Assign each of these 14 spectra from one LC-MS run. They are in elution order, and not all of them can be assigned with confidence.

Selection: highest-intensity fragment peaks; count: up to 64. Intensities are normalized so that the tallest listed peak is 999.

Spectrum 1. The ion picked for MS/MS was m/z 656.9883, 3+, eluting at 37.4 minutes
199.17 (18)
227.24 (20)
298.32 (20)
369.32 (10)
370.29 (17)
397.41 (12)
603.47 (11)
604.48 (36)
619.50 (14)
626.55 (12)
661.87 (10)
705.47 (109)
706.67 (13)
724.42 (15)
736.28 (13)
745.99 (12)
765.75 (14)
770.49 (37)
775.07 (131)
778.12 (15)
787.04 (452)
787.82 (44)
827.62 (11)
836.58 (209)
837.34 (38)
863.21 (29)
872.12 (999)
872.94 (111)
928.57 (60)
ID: ILAVYSN(+0.98)NDNKESNTSAK [35%] or ILAVYSNN(+0.98)DNKESNTSAK [20%] or ILAVYSNNDN(+0.98)KESNTSAK [20%] or ILAVYSNNDNKESN(+0.98)TSAK [5%]
Localization is not certain.
Annotated peaks, assuming the first: y11 2+ = 604.48, y13 2+ = 705.47, y14 2+ = 787.04, y15 2+ = 836.58, y16-H2O 2+ = 863.21, y16 2+ = 872.12, y17 2+ = 928.57

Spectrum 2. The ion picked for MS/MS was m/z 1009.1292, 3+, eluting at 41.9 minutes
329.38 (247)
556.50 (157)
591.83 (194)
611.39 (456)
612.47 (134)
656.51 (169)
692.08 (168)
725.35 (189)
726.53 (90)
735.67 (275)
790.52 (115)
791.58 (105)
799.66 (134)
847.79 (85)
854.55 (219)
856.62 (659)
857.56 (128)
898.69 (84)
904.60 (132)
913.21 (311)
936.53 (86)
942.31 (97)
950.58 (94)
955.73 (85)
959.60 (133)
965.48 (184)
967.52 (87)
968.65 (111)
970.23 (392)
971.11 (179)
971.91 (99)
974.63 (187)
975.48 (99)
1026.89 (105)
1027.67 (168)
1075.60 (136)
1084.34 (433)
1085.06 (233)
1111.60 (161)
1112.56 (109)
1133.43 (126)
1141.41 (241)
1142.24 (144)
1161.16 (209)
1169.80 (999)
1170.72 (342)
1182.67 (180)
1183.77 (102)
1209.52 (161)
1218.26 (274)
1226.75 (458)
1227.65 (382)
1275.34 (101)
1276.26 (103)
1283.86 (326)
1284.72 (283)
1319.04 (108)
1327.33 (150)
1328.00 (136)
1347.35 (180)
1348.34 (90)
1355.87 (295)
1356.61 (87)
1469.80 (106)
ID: GGSNGSNNGNNNNLNQSAEAGSIENPGKPGR [99%]
Annotated peaks: y3 = 329.38, y11 2+ = 556.50, y12 2+ = 591.83, y6 = 611.39, y6 isotope = 612.47, y13 2+ = 656.51, y14 2+ = 692.08, y7 = 725.35, y7 isotope = 726.53, y15 2+ = 735.67, y16 2+ = 799.66, y8 = 854.55, y17 2+ = 856.62, y18 2+ = 913.21, y28 3+ = 942.31, y9-NH3 = 950.58, y9 = 967.52, y19 2+ = 970.23, y21 2+ = 1084.34, y11 = 1111.60, y11 isotope = 1112.56, y22 2+ = 1141.41, y23 2+ = 1169.80, y12 = 1182.67, y12 isotope = 1183.77, y24 2+ = 1226.75, b27-H2O 2+ = 1276.26, y25 2+ = 1283.86, y26 2+ = 1327.33, y27 2+ = 1355.87, y15 = 1469.80

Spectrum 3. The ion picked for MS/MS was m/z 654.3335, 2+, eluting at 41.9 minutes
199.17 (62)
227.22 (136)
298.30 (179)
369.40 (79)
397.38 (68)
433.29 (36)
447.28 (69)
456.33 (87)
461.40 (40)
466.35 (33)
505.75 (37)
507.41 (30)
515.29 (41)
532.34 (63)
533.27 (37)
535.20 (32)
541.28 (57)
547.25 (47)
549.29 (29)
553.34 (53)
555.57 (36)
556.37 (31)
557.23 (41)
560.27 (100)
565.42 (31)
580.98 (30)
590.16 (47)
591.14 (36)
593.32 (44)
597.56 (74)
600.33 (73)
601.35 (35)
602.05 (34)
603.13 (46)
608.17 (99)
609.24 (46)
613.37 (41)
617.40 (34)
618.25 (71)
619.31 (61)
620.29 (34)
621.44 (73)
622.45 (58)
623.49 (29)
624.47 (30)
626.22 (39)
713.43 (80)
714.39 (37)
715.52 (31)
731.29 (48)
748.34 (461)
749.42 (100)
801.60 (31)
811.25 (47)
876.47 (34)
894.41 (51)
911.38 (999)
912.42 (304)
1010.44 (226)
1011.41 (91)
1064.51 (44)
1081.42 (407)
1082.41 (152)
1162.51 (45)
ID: ILAVYSNND(+57.02)NK [70%]
Annotated peaks: a2 = 199.17, b2 = 227.22, b3 = 298.30, a4 = 369.40, b4 = 397.38, y3 = 433.29, y7 2+ = 456.33, y4 = 547.25, b5 = 560.27, y6-NH3 = 731.29, y6 = 748.34, y6 isotope = 749.42, y7-NH3 = 894.41, y7 = 911.38, y7 isotope = 912.42, y8 = 1010.44, y8 isotope = 1011.41, y9-NH3 = 1064.51, y9 = 1081.42, y9 isotope = 1082.41

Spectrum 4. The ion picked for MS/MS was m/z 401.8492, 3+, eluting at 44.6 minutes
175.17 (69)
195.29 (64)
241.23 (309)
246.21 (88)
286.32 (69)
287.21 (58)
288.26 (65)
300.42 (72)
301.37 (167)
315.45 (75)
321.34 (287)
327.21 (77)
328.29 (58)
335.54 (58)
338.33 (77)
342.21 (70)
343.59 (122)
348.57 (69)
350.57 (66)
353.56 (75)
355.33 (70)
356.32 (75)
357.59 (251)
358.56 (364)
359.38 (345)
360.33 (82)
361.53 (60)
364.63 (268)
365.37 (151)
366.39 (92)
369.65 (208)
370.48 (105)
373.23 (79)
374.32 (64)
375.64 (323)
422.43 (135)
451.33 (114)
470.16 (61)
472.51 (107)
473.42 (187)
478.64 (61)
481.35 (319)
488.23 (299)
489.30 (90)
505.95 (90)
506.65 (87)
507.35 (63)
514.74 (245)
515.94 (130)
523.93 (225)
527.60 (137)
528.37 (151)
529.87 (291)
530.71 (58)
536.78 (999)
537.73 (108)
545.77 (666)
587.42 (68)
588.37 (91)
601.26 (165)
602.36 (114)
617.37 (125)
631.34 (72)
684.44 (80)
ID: EKDGGDGNGEPK selected as M+1 [55%]
Annotated peaks: y6 2+ = 301.37, y7 2+ or y11 3+ = 358.56, b5-NH3 = 470.16, y10 2+ = 473.42, y6 = 601.26

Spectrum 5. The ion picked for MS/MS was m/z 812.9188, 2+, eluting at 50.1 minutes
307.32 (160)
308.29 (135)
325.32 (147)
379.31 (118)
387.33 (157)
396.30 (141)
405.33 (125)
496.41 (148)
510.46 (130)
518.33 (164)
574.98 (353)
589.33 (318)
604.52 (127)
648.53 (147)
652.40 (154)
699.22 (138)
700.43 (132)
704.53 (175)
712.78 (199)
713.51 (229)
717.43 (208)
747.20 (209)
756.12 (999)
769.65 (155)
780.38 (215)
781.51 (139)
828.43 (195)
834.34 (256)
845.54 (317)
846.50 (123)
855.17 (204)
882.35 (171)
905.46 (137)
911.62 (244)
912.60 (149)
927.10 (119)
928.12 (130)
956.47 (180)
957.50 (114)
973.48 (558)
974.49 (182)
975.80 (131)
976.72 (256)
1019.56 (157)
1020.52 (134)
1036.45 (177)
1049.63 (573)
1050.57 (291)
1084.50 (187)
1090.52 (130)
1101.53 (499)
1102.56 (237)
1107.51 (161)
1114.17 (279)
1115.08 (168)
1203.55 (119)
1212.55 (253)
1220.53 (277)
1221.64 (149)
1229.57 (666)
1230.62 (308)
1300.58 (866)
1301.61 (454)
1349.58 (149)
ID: NPLAQQQQQALEEK [99%]
Annotated peaks: b3 = 325.32, b4 = 396.30, y3 = 405.33, y4 = 518.33, y5 = 589.33, b6 = 652.40, y6 = 717.43, y13 2+ = 756.12, b7 = 780.38, b7 isotope = 781.51, y7-NH3 = 828.43, y7 = 845.54, y7 isotope = 846.50, y8-NH3 = 956.47, y8-NH3 isotope = 957.50, y8 = 973.48, y8 isotope = 974.49, b9-NH3 = 1019.56, b9 = 1036.45, y9-NH3 = 1084.50, b10-NH3 = 1090.52, y9 = 1101.53, y9 isotope = 1102.56, b10 = 1107.51, b11-NH3 = 1203.55, y10-NH3 = 1212.55, b11 = 1220.53, b11 isotope = 1221.64, y10 = 1229.57, y10 isotope = 1230.62, y11 = 1300.58, y11 isotope = 1301.61, b12 = 1349.58

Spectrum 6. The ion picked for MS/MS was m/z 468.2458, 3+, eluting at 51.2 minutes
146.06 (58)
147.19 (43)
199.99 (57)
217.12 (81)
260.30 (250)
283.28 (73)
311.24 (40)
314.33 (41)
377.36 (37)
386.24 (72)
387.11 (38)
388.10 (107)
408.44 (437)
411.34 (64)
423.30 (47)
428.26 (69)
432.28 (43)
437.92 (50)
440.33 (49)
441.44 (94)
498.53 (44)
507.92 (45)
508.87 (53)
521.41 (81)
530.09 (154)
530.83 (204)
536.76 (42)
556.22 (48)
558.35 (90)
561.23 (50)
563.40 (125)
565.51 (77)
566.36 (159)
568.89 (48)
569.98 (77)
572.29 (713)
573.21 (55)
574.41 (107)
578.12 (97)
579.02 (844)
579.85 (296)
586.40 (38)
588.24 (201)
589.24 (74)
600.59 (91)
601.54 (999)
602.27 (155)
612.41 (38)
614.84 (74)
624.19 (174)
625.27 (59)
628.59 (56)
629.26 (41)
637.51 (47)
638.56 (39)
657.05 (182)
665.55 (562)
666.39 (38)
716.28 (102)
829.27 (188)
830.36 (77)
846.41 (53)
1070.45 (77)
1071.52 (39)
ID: KAASAASGGSSSPVPK selected as M+1 [45%]
Annotated peaks: b2 = 199.99, y9 2+ = 408.44, y4-NH3 = 423.30, y4 = 440.33, b13-H2O 2+ = 521.41, b13 2+ = 530.09, y13 2+ = 566.36, y14 2+ = 601.54, y15 2+ = 637.51

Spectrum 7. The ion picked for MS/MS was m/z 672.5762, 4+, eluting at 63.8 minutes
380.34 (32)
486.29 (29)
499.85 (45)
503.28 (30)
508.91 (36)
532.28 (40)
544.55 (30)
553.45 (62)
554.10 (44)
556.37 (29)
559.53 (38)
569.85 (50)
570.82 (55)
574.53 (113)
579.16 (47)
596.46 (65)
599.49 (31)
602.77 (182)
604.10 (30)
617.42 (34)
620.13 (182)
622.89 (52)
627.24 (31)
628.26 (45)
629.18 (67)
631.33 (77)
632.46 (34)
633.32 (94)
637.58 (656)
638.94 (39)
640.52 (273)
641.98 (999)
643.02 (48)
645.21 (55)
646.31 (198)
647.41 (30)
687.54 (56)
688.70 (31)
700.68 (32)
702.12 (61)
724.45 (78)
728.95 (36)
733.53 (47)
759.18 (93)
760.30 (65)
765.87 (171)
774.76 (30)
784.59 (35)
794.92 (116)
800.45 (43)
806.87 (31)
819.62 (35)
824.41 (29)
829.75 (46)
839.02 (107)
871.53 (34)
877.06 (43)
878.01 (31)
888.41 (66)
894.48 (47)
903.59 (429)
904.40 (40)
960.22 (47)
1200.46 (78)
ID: EASPVSMASPAKDE(+57.02)LTQEINAQGEK [25%] or EASPVSMASPAKD(+57.02)ELTQEINAQGEK [25%] or EASPVSM(+57.02)ASPAKDELTQEINAQGEK [10%]
Localization is not certain.
Annotated peaks, assuming the first: y6 = 646.31, y6 isotope = 647.41, b7 = 702.12, y7 = 759.18, y22-H2O 3+ or y22-NH3 3+ = 794.92, y8 = 888.41, y22 2+ = 1200.46

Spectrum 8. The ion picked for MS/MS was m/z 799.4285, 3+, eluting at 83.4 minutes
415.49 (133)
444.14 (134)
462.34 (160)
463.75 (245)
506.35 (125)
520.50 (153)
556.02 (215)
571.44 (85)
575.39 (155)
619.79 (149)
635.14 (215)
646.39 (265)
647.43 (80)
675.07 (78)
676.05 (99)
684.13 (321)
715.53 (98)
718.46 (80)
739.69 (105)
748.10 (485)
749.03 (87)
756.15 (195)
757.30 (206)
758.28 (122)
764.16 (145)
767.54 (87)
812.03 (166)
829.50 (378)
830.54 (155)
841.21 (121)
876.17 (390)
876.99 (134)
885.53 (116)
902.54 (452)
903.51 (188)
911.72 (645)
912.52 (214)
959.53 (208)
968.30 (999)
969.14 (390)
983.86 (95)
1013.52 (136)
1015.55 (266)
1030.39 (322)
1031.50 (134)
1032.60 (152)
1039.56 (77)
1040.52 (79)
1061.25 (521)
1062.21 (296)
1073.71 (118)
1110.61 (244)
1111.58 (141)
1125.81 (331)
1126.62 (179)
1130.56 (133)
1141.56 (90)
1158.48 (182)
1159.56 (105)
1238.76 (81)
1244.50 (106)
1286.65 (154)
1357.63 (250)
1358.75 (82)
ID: HIHITLNPLAQQQQQALEE(+57.02)K [40%] or HIHITLNPLAQQQQQALE(+57.02)EK [35%]
Localization is not certain.
Annotated peaks, assuming the first: b7 2+ = 415.49, y3-H2O = 444.14, y3 = 462.34, b8 2+ = 463.75, b9 2+ = 520.50, b10 2+ = 556.02, y4 = 575.39, b11 2+ = 619.79, y5 = 646.39, y5 isotope = 647.43, b12-H2O 2+ = 675.07, b12 2+ = 684.13, b6 = 715.53, b13 2+ = 748.10, y6-NH3 = 757.30, y6-NH3 isotope = 758.28, b14 2+ = 812.03, b7 = 829.50, b7 isotope = 830.54, b15 2+ = 876.17, y7 = 902.54, y7 isotope = 903.51, b16 2+ = 911.72, b17 2+ = 968.30, y8-NH3 = 1013.52, y8 = 1030.39, y8 isotope = 1031.50, b18 2+ = 1032.60, b9 = 1039.56, y18 2+ = 1073.71, b10 = 1110.61, b10 isotope = 1111.58, b19 2+ = 1125.81, y19 2+ = 1130.56, y9-NH3 = 1141.56, y9 = 1158.48, y9 isotope = 1159.56, b11 = 1238.76, y10 = 1286.65, y11 = 1357.63, y11 isotope = 1358.75

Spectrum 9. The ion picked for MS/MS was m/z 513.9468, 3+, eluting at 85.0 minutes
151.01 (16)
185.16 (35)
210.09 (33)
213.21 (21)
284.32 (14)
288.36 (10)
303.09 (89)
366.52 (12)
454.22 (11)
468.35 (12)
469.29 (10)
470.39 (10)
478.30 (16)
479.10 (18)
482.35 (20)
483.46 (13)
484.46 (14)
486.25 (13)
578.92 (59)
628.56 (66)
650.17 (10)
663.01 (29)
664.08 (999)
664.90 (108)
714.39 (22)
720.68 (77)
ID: VIAVLFYDNNDKK selected as M+1 [90%]
Annotated peaks: a2 = 185.16, b2 = 213.21, y9 2+ = 578.92, y10 2+ = 628.56, y11 2+ = 664.08, y12 2+ = 720.68

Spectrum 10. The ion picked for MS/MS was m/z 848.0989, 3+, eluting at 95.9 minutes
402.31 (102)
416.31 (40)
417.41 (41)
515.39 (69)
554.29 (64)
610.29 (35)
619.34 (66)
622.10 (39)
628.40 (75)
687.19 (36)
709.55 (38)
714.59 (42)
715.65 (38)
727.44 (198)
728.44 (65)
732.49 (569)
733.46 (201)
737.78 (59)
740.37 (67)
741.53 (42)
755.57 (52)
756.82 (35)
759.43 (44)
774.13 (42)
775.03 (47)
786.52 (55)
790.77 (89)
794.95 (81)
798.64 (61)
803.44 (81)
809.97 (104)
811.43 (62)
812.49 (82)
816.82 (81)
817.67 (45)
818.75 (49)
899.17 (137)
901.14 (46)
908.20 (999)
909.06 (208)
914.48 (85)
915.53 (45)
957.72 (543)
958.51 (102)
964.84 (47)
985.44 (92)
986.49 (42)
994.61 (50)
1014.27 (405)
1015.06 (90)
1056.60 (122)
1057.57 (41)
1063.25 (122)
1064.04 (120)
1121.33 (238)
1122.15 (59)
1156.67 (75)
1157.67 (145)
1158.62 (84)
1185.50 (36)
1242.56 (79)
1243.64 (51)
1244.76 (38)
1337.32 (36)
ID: DGKDVIVPGLYAAGEAASSSVHGANR selected as M+1 [99%]
Annotated peaks: b4 = 416.31, b5 = 515.39, y5 = 554.29, b6-H2O = 610.29, b6 = 628.40, b7 = 727.44, b7 isotope = 728.44, y7 = 740.37, y24 3+ = 790.77, y19-H2O 2+ = 899.17, y19 2+ = 908.20, y9 = 914.48, y9 isotope = 915.53, y20 2+ = 957.72, y10 = 985.44, y10 isotope = 986.49, b10 = 994.61, y21 2+ = 1014.27, y11 = 1056.60, y11 isotope = 1057.57, b22 2+ = 1063.25, y23 2+ = 1121.33, b11 = 1157.67, b11 isotope = 1158.62, y13 = 1242.56, y13 isotope = 1243.64

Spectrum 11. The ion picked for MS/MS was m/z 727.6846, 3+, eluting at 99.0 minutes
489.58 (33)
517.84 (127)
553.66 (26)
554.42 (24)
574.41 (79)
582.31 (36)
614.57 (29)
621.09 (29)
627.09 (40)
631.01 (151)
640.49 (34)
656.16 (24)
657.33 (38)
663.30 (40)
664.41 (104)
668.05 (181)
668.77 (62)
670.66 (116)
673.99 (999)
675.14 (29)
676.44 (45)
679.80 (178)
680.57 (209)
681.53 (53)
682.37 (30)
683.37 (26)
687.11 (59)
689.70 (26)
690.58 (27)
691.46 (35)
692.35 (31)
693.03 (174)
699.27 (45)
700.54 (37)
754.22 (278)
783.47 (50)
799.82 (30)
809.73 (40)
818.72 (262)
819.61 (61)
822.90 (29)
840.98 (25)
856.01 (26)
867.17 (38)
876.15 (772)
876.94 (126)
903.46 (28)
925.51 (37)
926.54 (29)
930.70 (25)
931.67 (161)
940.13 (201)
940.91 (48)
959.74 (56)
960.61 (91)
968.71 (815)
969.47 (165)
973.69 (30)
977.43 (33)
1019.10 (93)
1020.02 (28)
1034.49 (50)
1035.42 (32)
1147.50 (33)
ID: SGTGQDEFVIIGH(+57.02)NSPFYR [85%]
Annotated peaks: b10 2+ or y8 2+ = 517.84, y4 = 582.31, y10 2+ = 631.01, y17 3+ = 679.80, y11 2+ = 680.57, y12 2+ = 754.22, y6 = 783.47, y13 2+ = 818.72, y14 2+ = 876.15, y15 2+ = 940.13, y16 2+ = 968.71, y7 = 977.43, y17 2+ = 1019.10

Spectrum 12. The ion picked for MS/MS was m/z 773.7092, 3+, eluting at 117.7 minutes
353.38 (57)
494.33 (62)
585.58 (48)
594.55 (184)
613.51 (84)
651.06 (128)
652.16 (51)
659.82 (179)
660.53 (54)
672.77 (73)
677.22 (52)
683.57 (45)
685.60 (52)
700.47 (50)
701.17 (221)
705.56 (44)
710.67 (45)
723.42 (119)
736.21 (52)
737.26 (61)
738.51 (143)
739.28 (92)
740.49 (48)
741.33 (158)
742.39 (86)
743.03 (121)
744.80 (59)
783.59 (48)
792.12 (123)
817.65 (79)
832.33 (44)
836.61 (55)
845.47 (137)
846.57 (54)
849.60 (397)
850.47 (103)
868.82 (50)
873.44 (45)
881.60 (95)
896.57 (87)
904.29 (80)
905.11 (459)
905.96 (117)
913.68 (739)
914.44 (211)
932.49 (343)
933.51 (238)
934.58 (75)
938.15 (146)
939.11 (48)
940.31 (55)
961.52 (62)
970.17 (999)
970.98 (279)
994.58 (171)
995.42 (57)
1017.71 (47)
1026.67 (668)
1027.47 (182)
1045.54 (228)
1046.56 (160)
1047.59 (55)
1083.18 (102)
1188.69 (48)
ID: GPILLQDVNFLDEM(+15.99)SH(+57.02)FDR [35%] or GPILLQDVNFLDE(+57.02)M(+15.99)SHFDR [15%] or GPILLQDVNFLDEM(+15.99)SHFD(+57.02)R [15%]
Localization is not certain.
Annotated peaks, assuming the first: b5 = 494.33, y10 2+ = 685.60, b7 = 737.26, y12 2+ = 792.12, b8 = 836.61, y13 2+ = 849.60, y14 2+ = 913.68, b9-H2O = 932.49, b9-H2O isotope = 933.51, y15 2+ = 970.17, y7 = 994.58, y7 isotope = 995.42, y16 2+ = 1026.67, y17 2+ = 1083.18

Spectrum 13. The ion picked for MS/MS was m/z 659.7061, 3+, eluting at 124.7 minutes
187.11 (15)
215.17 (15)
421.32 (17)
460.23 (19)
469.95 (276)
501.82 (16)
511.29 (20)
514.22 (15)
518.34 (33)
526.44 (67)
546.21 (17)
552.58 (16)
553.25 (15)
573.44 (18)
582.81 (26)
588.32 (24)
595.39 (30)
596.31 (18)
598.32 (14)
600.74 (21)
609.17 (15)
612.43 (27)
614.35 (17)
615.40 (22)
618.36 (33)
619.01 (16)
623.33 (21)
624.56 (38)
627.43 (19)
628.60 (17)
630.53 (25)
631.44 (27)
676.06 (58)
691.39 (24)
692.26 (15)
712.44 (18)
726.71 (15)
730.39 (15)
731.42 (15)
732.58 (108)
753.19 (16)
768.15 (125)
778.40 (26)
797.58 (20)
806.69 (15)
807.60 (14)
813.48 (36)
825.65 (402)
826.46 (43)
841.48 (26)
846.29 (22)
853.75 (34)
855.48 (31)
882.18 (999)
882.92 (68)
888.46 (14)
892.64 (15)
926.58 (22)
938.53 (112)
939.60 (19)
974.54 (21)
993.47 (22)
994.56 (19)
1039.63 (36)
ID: TLIDALDAILPPARPTD(+57.02)K [45%]
Annotated peaks: y8 2+ = 469.95, b10-H2O 2+ = 511.29, y9 2+ = 526.44, y11 2+ = 618.36, y12 2+ = 676.06, y13 2+ = 732.58, y14 2+ = 768.15, b8 = 813.48, y15 2+ = 825.65, y7 = 841.48, y16 2+ = 882.18, b9 = 926.58, y8 = 938.53, y8 isotope = 939.60, b10 = 1039.63

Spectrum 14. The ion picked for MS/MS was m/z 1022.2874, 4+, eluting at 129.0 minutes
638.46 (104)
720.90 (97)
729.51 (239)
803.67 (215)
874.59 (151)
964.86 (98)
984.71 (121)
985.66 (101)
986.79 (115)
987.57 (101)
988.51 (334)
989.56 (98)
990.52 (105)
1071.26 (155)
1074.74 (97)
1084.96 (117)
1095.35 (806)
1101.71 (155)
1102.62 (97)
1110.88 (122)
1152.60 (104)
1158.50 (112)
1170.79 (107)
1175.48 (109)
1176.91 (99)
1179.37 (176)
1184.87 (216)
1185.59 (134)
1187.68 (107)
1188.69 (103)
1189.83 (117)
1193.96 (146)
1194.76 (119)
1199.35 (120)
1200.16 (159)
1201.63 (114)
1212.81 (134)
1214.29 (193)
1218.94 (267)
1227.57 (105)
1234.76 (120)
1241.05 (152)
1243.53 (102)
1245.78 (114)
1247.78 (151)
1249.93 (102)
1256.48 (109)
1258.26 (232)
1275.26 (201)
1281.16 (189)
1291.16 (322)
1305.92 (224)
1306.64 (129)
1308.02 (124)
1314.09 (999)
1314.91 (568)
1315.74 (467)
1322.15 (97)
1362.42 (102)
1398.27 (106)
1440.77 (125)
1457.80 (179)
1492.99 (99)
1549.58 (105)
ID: NTSSVAAVSTSVLGEHGIDKDVFLSLPC(+57.02)VLNANGVTSVVK selected as M+1 [80%] or N(+0.98)TSSVAAVSTSVLGEHGIDKDVFLSLPC(+57.02)VLNANGVTSVVK [5%]
The 1 Da shift has two readings: isotope or deamidation.
Annotated peaks, assuming the first: y14 2+ = 729.51, y8 = 803.67, y9 = 874.59, y10 = 988.51, y10 isotope = 989.56, b32 3+ = 1095.35, y11 = 1101.71, y11 isotope = 1102.62, b25 2+ = 1258.26, y38 3+ = 1291.16, b26-H2O 2+ = 1305.92, y14-NH3 = 1440.77, y14 = 1457.80, b29 2+ = 1492.99, b30 2+ = 1549.58

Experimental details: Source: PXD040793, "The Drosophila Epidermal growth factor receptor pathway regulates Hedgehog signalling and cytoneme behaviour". Sampled organism(s): Drosophila melanogaster. Proteolysis was carried out with trypsin. Instrument: LTQ Orbitrap Velos, CID. Fragment masses are of low resolution, good to about 0.5 m/z.